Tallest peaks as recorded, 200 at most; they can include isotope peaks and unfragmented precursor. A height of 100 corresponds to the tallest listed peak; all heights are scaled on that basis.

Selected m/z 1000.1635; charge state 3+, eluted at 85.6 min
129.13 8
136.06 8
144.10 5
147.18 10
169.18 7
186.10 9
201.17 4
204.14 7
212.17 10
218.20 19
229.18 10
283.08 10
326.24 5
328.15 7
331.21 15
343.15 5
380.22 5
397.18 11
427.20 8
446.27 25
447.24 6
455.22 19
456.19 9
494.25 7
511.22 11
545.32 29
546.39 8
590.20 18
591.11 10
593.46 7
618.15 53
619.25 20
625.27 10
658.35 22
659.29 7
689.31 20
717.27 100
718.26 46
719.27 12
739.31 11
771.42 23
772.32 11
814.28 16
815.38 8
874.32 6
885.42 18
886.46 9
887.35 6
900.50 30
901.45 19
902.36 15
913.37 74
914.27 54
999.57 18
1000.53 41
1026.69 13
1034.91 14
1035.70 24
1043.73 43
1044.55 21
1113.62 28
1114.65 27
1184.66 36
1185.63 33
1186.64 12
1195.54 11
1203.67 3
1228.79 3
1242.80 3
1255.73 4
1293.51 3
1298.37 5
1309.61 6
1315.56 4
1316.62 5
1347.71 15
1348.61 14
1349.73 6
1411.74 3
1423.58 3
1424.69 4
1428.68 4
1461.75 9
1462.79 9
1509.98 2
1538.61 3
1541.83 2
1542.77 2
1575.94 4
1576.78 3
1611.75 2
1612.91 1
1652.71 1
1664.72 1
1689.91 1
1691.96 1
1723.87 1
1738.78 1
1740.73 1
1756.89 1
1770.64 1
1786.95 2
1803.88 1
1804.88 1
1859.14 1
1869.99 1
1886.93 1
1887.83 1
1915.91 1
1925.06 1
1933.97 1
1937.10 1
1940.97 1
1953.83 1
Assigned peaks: y_1 +K 147.18; y_2 +A 218.20; y_3 +I 331.21; y_4 +D 446.27; y_5 +V 545.32; y_6 +I 658.35; y_7 +L 771.42; y_8 +E 900.50; y_10 +NV 1113.62; y_11 +A 1184.66; y_12 +Y 1347.71; y_13 +N 1461.75; y_14 +N 1575.94; y_15 +N 1689.91; y_16 +N 1803.88; y_20^2 1043.73; b_4 455.22; b_5 +Y 618.15; b_6 +V 717.27; b_7 +P 814.28; b_8 +V 913.37; b_12 1195.54; b_13 +N 1309.61; b_14 +N 1423.58; y_1-18 129.13; y_2-17 201.17; a_4 427.20; a_5 590.20; a_6 689.31; a_8 885.42; Y immonium 136.06; y_4 M+1 447.24; y_5 M+1 546.39; b_5 M+1 619.25; y_6 M+1 659.29; b_6 M+1 718.26; y_7 M+1 772.32; b_7 M+1 815.38; y_8 M+1 901.45; b_8 M+1 914.27; y_11 M+1 1185.63; y_12 M+1 1348.61; y_13 M+1 1462.79; y_14 M+1 1576.78; y_16 M+1 1804.88
Assignment: MADHYVPVPGGANNNNYANVELIVDIAK 0.99
Mods: none
Monoisotopic mass: 2997.4655 Da
Bond coverage: 20 of 27
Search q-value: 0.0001
Protein: acetyl-CoA carboxylase (LOC108715603, A0A1L8HZX3)
Protein's organism: Xenopus laevis
Residues the ladder does not order: M1-H4, P9-A12, N19-V20

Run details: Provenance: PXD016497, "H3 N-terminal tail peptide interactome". The sample is from Xenopus laevis. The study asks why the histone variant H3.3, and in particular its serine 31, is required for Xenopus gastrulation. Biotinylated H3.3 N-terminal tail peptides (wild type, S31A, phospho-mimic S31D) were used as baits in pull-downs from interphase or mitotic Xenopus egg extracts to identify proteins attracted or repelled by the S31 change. The peptides result from digestion with trypsin. Mass spectrometer: Orbitrap Fusion. Fragmentation method: HCD. MS2 resolution: low (0.5 m/z tolerance).